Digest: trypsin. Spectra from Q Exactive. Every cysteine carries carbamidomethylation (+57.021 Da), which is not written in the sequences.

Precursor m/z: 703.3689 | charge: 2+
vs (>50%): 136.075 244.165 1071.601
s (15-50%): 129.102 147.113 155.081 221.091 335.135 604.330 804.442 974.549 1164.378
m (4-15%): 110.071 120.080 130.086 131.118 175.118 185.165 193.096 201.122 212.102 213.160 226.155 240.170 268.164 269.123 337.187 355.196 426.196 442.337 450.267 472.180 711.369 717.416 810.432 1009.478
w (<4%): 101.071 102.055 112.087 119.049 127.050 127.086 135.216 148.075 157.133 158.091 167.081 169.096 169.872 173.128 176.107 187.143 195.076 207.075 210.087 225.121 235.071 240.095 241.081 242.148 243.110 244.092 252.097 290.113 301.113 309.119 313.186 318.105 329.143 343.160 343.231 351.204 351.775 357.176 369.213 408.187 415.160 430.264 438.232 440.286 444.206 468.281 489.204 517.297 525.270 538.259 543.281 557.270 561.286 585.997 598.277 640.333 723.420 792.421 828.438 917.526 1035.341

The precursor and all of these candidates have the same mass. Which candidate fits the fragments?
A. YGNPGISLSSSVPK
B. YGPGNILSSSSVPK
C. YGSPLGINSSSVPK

Answer: A

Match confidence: almost certain, 99%
Fragment ions:
m/z 136.075: Y immonium
m/z 244.165: y2
m/z 1071.601: y11
m/z 804.442: y8
m/z 221.091: b2
m/z 155.081: int. PG
m/z 129.102: y1-H2O
m/z 604.330: y6
m/z 147.113: y1
m/z 335.135: b3
m/z 974.549: y10
m/z 226.155: y2-H2O
m/z 130.086: y1-NH3
m/z 472.180: b5-NH3
m/z 268.164: int. PGI
m/z 193.096: a2
m/z 212.102: int. NP
m/z 355.196: int. PGIS
m/z 201.122: int. IS
m/z 450.267: y9-H2O^2+
m/z 269.123: int. GNP
m/z 717.416: y7
m/z 917.526: y9
m/z 127.086: int. PG-CO
m/z 517.297: y5
m/z 173.128: int. IS-CO
m/z 468.281: int. PGISL
m/z 489.204: b5
m/z 343.231: y3
m/z 318.105: b3-NH3
m/z 430.264: y4
m/z 415.160: b4-NH3